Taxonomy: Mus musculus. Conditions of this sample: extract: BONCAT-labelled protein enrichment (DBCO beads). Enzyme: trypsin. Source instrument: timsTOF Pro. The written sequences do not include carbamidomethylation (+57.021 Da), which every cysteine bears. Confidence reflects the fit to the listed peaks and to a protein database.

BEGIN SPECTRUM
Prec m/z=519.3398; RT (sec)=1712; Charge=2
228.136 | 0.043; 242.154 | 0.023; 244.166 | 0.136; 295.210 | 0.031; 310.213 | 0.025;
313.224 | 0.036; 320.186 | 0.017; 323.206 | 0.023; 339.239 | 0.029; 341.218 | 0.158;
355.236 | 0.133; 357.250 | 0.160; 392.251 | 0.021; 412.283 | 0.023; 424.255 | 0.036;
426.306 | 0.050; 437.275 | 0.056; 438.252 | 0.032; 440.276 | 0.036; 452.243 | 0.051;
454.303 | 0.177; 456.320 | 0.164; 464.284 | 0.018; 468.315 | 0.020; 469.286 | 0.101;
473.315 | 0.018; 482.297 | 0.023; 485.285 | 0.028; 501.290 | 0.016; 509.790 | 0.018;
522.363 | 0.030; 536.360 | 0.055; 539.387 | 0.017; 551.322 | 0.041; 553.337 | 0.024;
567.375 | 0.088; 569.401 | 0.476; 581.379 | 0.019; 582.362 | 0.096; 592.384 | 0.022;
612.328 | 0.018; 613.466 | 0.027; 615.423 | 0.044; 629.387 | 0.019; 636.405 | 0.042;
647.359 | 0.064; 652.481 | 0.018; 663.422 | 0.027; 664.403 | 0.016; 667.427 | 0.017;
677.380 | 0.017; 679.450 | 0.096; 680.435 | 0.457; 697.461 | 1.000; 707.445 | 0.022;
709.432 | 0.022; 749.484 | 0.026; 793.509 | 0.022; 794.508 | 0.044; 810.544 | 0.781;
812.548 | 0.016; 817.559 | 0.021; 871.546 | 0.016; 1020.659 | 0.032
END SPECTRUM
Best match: GGLLQLVLPK - 99%
PTMs: none
Formula: C49H88N12O12
Calculated monoisotopic mass: 1036.6645 Da
Bond coverage: 6 of 9
Species: Mus musculus
Measured neutral mass: 1036.665 Da
Residues whose order the peaks leave open: G1-L3, P9-K10
Ion assignments: 228.136 is b3 | 244.166 is y2 | 310.213 is internal VLP | 313.224 is a4 | 323.206 is b4-H2O | 339.239 is y3-H2O | 341.218 is b4 | 355.236 is internal LLQ | 357.250 is y3 | 454.303 is internal LQLV | 456.320 is y4 | 468.315 is internal LLQL | 569.401 is y5 | 582.362 is b6 | 663.422 is b7-H2O | 664.403 is b7-NH3 | 680.435 is y6-NH3 | 697.461 is y6 | 793.509 is y7-NH3 | 794.508 is b8 | 810.544 is y7